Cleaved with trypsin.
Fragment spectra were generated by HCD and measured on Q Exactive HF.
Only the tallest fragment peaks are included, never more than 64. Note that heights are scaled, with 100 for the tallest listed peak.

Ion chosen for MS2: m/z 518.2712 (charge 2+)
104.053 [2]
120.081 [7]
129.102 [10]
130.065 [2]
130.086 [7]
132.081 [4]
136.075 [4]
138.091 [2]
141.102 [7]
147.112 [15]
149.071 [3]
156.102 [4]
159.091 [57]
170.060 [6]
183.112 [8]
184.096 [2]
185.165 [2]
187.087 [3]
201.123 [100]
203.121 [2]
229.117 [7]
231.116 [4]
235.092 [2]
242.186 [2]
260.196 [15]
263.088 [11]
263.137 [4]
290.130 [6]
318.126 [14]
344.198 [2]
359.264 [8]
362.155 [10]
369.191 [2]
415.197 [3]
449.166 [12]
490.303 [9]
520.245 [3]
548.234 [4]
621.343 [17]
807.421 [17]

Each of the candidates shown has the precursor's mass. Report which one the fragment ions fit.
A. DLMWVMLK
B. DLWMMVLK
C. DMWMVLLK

B.

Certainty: firm, 99%
Fragment annotation:
104.053: immonium M
129.102: y1-H2O+
130.086: y1-NH3+
147.112: y1+
159.091: immonium W
201.123: a2+
203.121: int MV-CO
229.117: b2+
231.116: int MV
235.092: int MM-CO
242.186: y2-H2O+
260.196: y2+
263.088: int MM
290.130: int WM-CO
318.126: int WM
344.198: int MVL
359.264: y3+
362.155: int MMV
415.197: b3+
449.166: int WMM
490.303: y4+
548.234: int WMMV
621.343: y5+
807.421: y6+